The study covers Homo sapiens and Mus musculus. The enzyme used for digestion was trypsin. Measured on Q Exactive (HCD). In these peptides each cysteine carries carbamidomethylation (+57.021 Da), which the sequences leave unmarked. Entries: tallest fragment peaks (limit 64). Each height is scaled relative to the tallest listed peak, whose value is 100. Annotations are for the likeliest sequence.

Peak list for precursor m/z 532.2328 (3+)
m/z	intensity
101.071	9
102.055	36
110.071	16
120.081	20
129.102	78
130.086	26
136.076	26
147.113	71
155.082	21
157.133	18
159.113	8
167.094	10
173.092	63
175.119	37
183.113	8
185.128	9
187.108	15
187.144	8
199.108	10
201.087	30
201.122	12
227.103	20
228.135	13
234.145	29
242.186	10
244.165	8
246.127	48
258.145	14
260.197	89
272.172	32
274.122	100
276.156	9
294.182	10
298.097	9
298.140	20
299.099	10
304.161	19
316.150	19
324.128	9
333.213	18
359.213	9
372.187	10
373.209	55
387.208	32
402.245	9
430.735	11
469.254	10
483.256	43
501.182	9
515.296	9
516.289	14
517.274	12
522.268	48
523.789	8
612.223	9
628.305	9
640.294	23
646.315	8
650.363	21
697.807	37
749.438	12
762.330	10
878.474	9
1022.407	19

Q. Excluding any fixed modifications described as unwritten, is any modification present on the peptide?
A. No modifications to list.

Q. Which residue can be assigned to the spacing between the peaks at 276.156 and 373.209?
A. The observed gap, 97.053, agrees with the residue mass of proline (P), 97.053.

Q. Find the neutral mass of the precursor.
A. 1593.677 Da [(m/z − 1.00728) × 3].

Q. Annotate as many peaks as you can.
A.
m/z 147.113: y1+
m/z 276.156: y2+
m/z 373.209: y3+
m/z 187.108: y3++
m/z 640.294: y10++
m/z 697.807: y11++
m/z 762.330: y12++
m/z 201.087: b2+
m/z 129.102: y1-H2O+
m/z 130.086: y1-NH3+
m/z 258.145: y2-H2O+
m/z 173.092: a2+
m/z 102.055: Imm-E
m/z 136.076: Imm-Y

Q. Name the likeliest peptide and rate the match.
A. AEDAREEEYEPEK
Certainty: 0.99
Close rivals: none close

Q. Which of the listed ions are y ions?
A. y1, y2, y3, y10, y11 and y12.

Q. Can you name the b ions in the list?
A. b2.

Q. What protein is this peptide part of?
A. Microtubule-associated protein 1B (MAP1B, P46821, Homo sapiens), residues 1026 to 1038.